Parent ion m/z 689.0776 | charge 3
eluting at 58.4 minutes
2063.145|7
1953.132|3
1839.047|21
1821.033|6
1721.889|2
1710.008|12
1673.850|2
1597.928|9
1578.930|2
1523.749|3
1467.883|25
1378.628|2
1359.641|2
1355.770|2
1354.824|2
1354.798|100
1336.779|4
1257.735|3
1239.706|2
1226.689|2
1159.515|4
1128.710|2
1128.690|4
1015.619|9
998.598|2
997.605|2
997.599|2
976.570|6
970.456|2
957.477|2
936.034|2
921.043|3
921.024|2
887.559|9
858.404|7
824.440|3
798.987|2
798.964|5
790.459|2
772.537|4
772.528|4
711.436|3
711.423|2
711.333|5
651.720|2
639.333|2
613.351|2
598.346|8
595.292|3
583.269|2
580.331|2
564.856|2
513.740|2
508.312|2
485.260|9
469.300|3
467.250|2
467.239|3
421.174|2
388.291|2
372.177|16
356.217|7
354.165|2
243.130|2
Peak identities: 388.291 [y3 +LKK], 772.528 [y7], 887.559 [y8 +D], 1015.619 [y9 +Q], 508.312 [y9 2+], 1128.690 [y10 +I], 564.856 [y10 2+], 1257.735 [y11 +E], 1354.798 [y12 +P], 1467.883 [y13 +I], 798.964 [y14 2+ +E], 1710.008 [y15 +L], 1839.047 [y16 +E], 976.570 [y17 2+ +L], 356.217 [b3 +LLE], 469.300 [b4 +L], 598.346 [b5 +E], 711.423 [b6 +I], 997.605 [y9-H2O], 998.598 [y9-NH3], 1336.779 [y12-H2O], 1578.930 [y14-H2O], 1821.033 [y16-H2O], 580.331 [b5-H2O], 354.165 [internal ELE-H2O], 372.177 [internal ELE], 485.260 [internal LELE], 583.269 [internal PEIQD]
Proposed sequence: LLELEIPEIQDGTIILKK
Est. probability: 99%
Other contenders: none found
Modifications: none | Explained intensity: 73% | Protein's organism: Chryseobacterium nematophagum | Neutral mass: 2064.211 Da | Stretches of unproven order: G12-I15, L16-K18

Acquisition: Taxon: Chryseobacterium nematophagum. Sample conditions: material: culture supernatant (secreted proteins); time: overnight culture; extract: TCA precipitation. Digestion: trypsin. Data were collected on timsTOF HT.